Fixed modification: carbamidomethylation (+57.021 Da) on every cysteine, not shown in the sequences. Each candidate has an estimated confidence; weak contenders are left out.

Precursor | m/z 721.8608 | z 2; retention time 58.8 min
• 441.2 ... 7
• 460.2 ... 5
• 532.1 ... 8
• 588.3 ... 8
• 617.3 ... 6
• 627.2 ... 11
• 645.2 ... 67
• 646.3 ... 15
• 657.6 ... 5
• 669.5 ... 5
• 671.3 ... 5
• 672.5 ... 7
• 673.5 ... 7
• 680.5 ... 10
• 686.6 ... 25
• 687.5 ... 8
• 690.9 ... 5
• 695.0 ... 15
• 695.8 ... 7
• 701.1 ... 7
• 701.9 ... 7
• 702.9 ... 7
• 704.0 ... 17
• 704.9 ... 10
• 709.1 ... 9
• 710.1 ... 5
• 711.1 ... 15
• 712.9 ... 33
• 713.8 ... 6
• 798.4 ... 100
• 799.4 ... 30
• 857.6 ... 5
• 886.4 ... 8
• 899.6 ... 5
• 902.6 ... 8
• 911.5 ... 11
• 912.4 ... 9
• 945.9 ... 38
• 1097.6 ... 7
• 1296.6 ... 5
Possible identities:
- DTEWLPGSPEAIK (prob. 99%)
Mods: none; Elemental formula: C65H99N15O22; Calculated mass: 1441.7089 Da; Precursor error: -1.3 ppm; Intensity explained: 54%; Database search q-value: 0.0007
Fragment annotation: 460.2 (y4); 532.1 (b4); 617.3 (a5); 627.2 (b5-H2O); 645.2 (b5); 646.3 (b5 iso1); 712.9 (parent-H2O²⁺); 798.4 (y8); 799.4 (y8 iso1); 886.4 (b8); 911.5 (y9); 1097.6 (y10); 1296.6 (b12)

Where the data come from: The sample was digested using trypsin. Fragmentation was carried out by CID. The fragment scans are low resolution (about ±0.5 m/z).